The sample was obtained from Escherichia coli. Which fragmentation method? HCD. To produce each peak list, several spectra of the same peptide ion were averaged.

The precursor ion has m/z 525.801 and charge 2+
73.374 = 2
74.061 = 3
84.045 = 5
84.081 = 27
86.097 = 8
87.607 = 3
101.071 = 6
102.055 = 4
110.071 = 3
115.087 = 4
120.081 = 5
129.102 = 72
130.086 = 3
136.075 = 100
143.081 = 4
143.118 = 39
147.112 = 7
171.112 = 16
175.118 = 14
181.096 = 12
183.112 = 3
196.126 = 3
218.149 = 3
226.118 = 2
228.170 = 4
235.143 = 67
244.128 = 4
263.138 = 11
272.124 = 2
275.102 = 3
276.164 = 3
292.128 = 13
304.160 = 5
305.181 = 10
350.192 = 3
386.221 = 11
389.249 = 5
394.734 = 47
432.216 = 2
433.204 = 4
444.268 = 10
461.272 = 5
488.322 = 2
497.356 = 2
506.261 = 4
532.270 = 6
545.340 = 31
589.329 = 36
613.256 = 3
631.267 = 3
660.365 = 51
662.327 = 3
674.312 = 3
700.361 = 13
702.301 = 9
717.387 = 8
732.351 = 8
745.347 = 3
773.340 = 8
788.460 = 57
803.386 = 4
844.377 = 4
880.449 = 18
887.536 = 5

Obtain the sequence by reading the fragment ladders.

The precursor ion (m/z 525.801, charge 2+) has a neutral mass of 1049.587 Da.

y series, read from the C-terminus, beginning at water plus a proton (19.018):
y1 175.118: +156.100 = R
y2 276.164: +101.046 = T
y3 389.249: +113.085 = L/I
y4 488.322: +99.073 = V
y5 545.340: +57.018 = G
y6 660.365: +115.025 = D
y7 788.460: +128.095 = K
y8 887.536: +99.076 = V
Step from the last y ion to MH+: 163.06 = Y

Start at 1.007 (a proton) and follow the b series from the N-terminus:
b2 263.138: +262.131 = tentatively V + Y, order unknown
b4 506.261: +243.123 = tentatively D + K, or R + S, order unknown

The spectrum matches YVKDGVLTR, whose calculated mass is 1049.587 Da. The ladders do not distinguish L from I.

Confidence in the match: confident, 99%
Peak identities:
mz,ion
175.118,y1 +R
276.164,y2 +T
389.249,y3 +L
488.322,y4 +V
545.340,y5 +G
660.365,y6 +D
788.460,y7 +K
394.734,y7^2
887.536,y8 +V
444.268,y8^2
263.138,b2 +YV
506.261,b4 +KD
386.221,y7-17^2
235.143,a2
228.170,internal-VK
244.128,internal-KD
272.124,internal-DGV
74.061,Imm-T
84.081,Imm-K-17
86.097,Imm-L/I
136.075,Imm-Y